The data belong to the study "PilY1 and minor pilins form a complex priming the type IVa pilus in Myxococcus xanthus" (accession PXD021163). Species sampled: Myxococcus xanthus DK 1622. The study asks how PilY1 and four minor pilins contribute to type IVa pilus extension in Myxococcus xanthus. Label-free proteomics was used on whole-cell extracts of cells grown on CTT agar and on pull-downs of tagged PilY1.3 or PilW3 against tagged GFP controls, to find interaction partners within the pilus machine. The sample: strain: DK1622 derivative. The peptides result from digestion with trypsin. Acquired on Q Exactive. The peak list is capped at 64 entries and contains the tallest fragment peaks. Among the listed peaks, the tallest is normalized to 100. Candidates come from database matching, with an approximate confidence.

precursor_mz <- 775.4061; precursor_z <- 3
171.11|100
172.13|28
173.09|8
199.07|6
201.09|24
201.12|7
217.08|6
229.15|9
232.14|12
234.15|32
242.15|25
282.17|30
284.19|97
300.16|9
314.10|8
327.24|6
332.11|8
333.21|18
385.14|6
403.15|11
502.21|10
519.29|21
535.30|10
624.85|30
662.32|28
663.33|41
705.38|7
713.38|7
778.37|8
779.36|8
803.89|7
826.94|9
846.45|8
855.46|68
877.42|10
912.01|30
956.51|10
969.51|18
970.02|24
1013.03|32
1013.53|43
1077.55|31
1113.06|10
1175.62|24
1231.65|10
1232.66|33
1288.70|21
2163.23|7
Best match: VAESDIGGGLHLGVGKEWWVSK
P(correct): 0.99
Lower-ranked matches: -
PTMs: none
Monoisotopic mass: 2323.1961 Da
Species: Myxococcus xanthus
Stretches of unproven order: G8-L10, G13-E17, S21-K22
Ions assigned: 234.15 = y2; 333.21 = y3; 519.29 = y4; 705.38 = y5; 1175.62 = y10; 1288.70 = y11; 713.38 = y12++; 826.94 = y15++; 855.46 = y16++; 912.01 = y17++; 969.51 = y18++; 1013.03 = y19++; 1077.55 = y20++; 1113.06 = y21++; 171.11 = b2; 300.16 = b3; 502.21 = b5; 846.45 = y16-H2O++; 173.09 = internal-AE-CO; 199.07 = internal-ES-H2O; 201.09 = internal-AE; 217.08 = internal-ES; 314.10 = internal-ESD-H2O; 332.11 = internal-ESD; 403.15 = internal-AESD; 970.02 = y18++ 13C; 1013.53 = y19++ 13C